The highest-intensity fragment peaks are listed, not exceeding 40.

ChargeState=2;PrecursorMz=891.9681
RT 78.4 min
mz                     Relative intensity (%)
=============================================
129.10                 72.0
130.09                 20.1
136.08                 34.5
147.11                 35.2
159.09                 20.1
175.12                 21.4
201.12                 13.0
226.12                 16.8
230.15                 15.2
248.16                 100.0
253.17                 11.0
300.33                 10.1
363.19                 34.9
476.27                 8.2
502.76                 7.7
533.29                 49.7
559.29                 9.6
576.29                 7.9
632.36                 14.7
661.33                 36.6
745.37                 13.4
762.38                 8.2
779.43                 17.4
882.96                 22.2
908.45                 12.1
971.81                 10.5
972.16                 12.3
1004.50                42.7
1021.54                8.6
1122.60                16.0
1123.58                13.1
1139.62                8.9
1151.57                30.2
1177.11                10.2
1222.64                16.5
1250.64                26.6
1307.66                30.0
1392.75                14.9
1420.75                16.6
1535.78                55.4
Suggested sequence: LRFEDTLEFVGIDTK - near certain
Modified residues: none; Molecular formula: C81H127N19O26; Backbone bonds with an ion: 9 of 14; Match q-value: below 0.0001; Protein: Cullin-4B (Cul4b, A2A432); Precursor neutral mass: 1781.922 Da
Interpreted peaks:
- y1-H2O+, 129.10
- y1-NH3+, 130.09
- y1+, 147.11
- y2-H2O+, 230.15
- y2+, 248.16
- b2-NH3+, 253.17
- y3+, 363.19
- y4+, 476.27
- b8++, 502.76
- y5+, 533.29
- b9++, 576.29
- y6+, 632.36
- b5+, 661.33
- b6+, 762.38
- y7+, 779.43
- precursor-H2O++, 882.96
- b8+, 1004.50
- y10+, 1122.60
- a9+, 1123.58
- b9+, 1151.57
- b10+, 1250.64
- b11+, 1307.66
- a12+, 1392.75
- b12+, 1420.75
- b13+, 1535.78

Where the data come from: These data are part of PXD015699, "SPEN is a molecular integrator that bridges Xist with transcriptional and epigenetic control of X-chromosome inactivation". The sample under study is from Mus musculus. Sample details: material: nuclear extract; extract: GFP-trap immunoprecipitate. The digestion used trypsin. Fragmentation by HCD; spectra measured on Q Exactive HF-X.